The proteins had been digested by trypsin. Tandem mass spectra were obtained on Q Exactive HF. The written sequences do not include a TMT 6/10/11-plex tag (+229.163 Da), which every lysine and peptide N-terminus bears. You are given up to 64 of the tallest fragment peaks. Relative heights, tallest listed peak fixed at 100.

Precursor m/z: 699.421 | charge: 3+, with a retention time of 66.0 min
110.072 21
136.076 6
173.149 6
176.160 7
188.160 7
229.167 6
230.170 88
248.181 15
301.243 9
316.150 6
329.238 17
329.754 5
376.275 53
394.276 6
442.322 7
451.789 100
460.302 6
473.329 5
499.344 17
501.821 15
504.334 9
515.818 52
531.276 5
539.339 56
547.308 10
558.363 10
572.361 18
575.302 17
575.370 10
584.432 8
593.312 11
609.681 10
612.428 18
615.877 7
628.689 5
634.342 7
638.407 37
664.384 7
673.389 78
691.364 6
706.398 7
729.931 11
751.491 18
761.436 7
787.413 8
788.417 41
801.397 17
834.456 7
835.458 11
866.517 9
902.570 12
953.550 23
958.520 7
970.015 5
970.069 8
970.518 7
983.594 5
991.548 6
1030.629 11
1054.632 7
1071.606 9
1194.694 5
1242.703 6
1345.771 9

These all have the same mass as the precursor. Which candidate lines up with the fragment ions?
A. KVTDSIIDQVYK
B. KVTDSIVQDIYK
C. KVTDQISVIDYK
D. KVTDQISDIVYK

D = KVTDQISDIVYK. How many b and y ions match? 8 for A, 6 for B, 12 for C and 17 for D.

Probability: 0.99
Fragment matches: {"b4^2+": 451.79, "tag ion": 230.17, "b8^2+": 673.39, "y2": 539.34, "y1": 376.28, "b5^2+": 515.82, "y3": 638.41, "y6": 953.55, "y4": 751.49, "b6^2+": 572.36, "b4": 902.57, "b5": 1030.63, "b9^2+": 729.93, "b8": 1345.77, "y5": 866.52, "b8-H2O^2+": 664.38, "b7^2+": 615.88, "Y immonium": 136.08, "b3^2+": 394.28, "VTD internal": 316.15, "y8": 1194.69}
Apparently also in the isolation window: EAYLQVGVTTQVAQK [z=3] - y2 504.33, y3 575.37, b3 593.31, b4 706.40, b5 834.46